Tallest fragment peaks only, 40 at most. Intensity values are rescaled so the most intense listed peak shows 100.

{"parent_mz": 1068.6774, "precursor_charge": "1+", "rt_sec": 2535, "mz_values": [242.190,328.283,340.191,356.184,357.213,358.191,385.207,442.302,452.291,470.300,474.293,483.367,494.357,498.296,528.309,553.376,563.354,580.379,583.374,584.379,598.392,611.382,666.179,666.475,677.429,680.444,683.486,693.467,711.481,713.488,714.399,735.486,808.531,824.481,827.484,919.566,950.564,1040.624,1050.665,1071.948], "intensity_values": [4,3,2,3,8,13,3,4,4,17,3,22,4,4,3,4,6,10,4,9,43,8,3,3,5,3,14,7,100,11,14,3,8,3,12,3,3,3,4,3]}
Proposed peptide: KLLKDLPEL
Estimated probability: 0.95
Theoretical neutral mass: 1067.6590 Da; Matched intensity: 73%; Protein match: Programmed cell death protein 4 (PDCD4, Q53EL6); Residues: 242-250; Order taken from the database: K1-L2, E8-L9
Peak labels:
m/z 711.481: b6
m/z 598.392: b5
m/z 483.367: b4
m/z 470.300: internal-LLKD
m/z 714.399: y6
m/z 683.486: a6
m/z 358.191: y3
m/z 827.484: y7
m/z 580.379: b5-H2O
m/z 357.213: internal-LKD
m/z 808.531: b7
m/z 693.467: b6-H2O
m/z 242.190: b2
m/z 1050.665: prec-H2O
m/z 919.566: b8-H2O
m/z 340.191: y3-H2O

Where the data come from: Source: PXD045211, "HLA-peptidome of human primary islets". The sample material stems from Homo sapiens. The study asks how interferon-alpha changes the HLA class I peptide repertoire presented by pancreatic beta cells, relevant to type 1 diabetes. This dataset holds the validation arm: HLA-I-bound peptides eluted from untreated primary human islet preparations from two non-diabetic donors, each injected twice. Recorded for this sample: material: pancreatic islets; clinical group: non-diabetic donor; treatment: none (untreated); extract: HLA class I-bound peptides (W6/32 immunoprecipitation). The samples were not digested with a protease. Data were collected on timsTOF SCP.